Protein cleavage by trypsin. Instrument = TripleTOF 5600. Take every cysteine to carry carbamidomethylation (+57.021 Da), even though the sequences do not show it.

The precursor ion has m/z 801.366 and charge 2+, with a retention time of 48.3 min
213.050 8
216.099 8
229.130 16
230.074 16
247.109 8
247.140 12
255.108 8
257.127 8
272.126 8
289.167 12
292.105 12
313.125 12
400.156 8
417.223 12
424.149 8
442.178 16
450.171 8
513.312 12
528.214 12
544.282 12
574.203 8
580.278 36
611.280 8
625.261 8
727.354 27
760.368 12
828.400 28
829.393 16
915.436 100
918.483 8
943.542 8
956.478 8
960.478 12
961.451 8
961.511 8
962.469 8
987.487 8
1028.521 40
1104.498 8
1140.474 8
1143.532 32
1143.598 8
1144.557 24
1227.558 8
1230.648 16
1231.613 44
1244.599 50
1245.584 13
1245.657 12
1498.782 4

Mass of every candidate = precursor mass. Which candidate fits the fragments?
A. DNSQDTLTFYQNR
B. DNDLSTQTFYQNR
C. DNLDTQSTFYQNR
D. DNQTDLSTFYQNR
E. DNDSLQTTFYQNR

D fits best. b and y ions that find a matching peak: 6 for A, 7 for B, 8 for C, 11 for D and 6 for E.

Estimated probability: 99%
Assignments: y2 (289.167) | y3 (417.223) | y4 (580.278) | y5 (727.354) | y6 (828.400) | y7 (915.436) | y8 (1028.521) | y9 (1143.532) | y10 (1244.599) | b2 (230.074) | b5 (574.203) | y10-NH3 (1227.558) | b2-NH3 (213.050)